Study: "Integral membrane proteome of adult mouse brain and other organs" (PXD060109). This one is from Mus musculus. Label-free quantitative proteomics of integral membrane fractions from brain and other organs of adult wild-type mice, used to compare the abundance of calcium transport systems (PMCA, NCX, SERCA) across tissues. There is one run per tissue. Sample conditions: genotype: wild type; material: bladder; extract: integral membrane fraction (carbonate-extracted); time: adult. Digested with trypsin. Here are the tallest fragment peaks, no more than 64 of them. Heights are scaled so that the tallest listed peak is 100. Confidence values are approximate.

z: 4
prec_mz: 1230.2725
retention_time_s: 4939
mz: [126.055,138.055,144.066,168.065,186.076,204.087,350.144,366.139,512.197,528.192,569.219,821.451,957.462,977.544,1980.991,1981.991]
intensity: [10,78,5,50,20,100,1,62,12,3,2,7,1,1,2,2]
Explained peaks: none made
Possible identities: no reliable match